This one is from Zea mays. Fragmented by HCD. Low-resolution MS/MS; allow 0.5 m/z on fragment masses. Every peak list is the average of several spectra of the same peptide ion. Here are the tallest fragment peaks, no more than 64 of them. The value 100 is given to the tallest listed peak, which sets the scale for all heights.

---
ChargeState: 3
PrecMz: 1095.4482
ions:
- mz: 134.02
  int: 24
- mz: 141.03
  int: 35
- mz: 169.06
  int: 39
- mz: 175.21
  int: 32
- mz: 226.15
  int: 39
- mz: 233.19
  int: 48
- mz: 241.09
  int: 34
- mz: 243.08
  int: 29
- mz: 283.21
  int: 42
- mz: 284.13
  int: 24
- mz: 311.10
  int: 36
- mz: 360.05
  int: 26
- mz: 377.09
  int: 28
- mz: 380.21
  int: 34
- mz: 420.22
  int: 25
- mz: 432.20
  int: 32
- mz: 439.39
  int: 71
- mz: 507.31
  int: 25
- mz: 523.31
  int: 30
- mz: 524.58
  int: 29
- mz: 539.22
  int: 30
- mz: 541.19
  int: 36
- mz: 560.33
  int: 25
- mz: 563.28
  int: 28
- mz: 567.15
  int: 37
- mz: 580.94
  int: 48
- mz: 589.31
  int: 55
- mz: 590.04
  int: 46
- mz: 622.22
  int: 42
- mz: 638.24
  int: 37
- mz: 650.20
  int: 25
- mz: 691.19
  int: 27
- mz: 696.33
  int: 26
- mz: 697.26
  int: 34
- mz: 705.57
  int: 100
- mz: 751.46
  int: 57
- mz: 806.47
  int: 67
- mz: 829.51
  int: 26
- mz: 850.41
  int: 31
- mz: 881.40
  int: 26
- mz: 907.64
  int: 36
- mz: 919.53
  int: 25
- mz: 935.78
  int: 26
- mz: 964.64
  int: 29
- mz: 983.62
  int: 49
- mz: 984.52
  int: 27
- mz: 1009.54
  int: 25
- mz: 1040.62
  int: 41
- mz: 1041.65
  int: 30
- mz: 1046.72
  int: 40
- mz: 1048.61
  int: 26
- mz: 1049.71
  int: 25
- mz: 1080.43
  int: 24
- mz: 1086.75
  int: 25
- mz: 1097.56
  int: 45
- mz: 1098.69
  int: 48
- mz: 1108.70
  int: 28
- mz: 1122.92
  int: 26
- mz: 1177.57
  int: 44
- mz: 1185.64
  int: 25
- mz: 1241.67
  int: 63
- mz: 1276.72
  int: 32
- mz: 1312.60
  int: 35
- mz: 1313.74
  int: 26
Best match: M[Oxidation]YQGAGEDMGGAGGM[Oxidation]DEDAPAGSGGPGPKIEEVD - 0.45; M[Oxidation]YQGAGEDM[Oxidation]GGAGGMDEDAPAGSGGPGPKIEEVD - 0.40
Interpreted peaks for the first candidate: y1 134.02 | y2 233.19 | a2 283.21 | b2 311.10 | b3 439.39 | a5 539.22 | b5 567.15 | y15²⁺ 705.57 | y7 829.51 | b8-H2O 850.41 | y9 983.62 | y9+i 984.52 | y10 1040.62 | y10+i 1041.65 | y23²⁺ 1086.75 | y11 1097.56 | b24²⁺ 1122.92 | y13 1241.67 | y14 1312.60 | y14+i 1313.74